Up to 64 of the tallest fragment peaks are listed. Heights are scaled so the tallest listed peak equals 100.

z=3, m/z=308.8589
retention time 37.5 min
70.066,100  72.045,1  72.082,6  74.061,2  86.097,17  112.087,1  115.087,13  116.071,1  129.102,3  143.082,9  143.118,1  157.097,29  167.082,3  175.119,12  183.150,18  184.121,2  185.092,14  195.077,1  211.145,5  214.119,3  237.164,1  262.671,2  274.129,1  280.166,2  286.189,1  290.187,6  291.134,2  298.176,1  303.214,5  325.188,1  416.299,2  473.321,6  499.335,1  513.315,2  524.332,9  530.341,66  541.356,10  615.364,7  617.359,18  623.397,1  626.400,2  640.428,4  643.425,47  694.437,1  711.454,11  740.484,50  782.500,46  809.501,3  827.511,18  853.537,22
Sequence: PSPLGGIKR (99%)
Formula: C41H73N13O11
Error: -0.4 ppm
Matched intensity: 69%
Bond coverage: 8 of 8
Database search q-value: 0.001
Protein match: 5'-3' exoribonuclease 2 (XRN2, Q9H0D6)
Order not shown by the fragments: none
Peak assignments:
70.066,100 [immonium P]  72.045,1 [unassigned]  72.082,6 [unassigned]  74.061,2 [unassigned]  86.097,17 [immonium L/I]  112.087,1 [immonium R-NH3]  115.087,13 [unassigned]  116.071,1 [unassigned]  129.102,3 [unassigned]  143.082,9 [unassigned]  143.118,1 [unassigned]  157.097,29 [a2]  167.082,3 [b2-H2O]  175.119,12 [y1]  183.150,18 [internal PL-CO]  184.121,2 [unassigned]  185.092,14 [b2]  195.077,1 [unassigned]  211.145,5 [internal PL]  214.119,3 [unassigned]  237.164,1 [y4++]  262.671,2 [unassigned]  274.129,1 [unassigned]  280.166,2 [internal SPL-H2O]  286.189,1 [y2-NH3]  290.187,6 [unassigned]  291.134,2 [unassigned]  298.176,1 [internal SPL]  303.214,5 [y2]  325.188,1 [internal PLGG]  416.299,2 [y3]  473.321,6 [y4]  499.335,1 [unassigned]  513.315,2 [y5-NH3]  524.332,9 [unassigned]  530.341,66 [y5]  541.356,10 [unassigned]  615.364,7 [unassigned]  617.359,18 [unassigned]  623.397,1 [unassigned]  626.400,2 [y6-NH3]  640.428,4 [unassigned]  643.425,47 [y6]  694.437,1 [unassigned]  711.454,11 [unassigned]  740.484,50 [y7]  782.500,46 [unassigned]  809.501,3 [y8-H2O]  827.511,18 [y8]  853.537,22 [unassigned]

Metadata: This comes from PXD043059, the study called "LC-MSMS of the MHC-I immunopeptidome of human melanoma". organism=Homo sapiens. The sample: extract: MHC class I immunoprecipitated peptides. Peptides analyzed as is, no protease digest. Acquisition was done on orbitrap.